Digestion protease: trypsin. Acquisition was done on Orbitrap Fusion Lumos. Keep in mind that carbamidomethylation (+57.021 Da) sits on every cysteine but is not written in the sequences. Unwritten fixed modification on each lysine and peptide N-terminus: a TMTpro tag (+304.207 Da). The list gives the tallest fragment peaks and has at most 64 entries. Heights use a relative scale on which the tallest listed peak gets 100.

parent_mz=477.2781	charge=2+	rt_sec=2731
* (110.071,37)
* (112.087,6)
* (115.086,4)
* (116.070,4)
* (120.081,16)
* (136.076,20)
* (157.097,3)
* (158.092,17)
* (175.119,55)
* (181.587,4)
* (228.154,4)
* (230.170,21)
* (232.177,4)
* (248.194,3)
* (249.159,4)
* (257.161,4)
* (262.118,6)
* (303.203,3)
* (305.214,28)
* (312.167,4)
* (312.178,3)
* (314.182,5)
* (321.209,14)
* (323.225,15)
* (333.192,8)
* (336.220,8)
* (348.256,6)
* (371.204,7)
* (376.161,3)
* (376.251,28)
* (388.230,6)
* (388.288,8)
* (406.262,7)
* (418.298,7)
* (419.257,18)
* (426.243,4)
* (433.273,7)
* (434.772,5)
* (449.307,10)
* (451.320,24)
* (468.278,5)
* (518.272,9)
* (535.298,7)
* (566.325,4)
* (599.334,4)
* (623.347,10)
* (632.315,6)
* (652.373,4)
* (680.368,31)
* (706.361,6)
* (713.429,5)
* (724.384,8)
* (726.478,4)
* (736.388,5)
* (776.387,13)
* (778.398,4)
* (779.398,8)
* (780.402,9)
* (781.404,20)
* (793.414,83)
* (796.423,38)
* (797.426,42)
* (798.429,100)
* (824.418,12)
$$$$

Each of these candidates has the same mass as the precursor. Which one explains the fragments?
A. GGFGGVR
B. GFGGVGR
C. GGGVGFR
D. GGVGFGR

Chosen: A (GGFGGVR).

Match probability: 0.95
Fragment matches: 175.12 y1, 680.37 b5, 305.21 cleaved tag, 419.26 b2, 158.09 y1-NH3, 120.08 immonium F, 623.35 b4, 518.27 y5-NH3, 371.20 y4-NH3, 535.30 y5, 262.12 internal GFG, 388.23 y4, 112.09 immonium R-NH3, 314.18 y3-NH3, 566.33 b3, 652.37 a5, 257.16 y2-NH3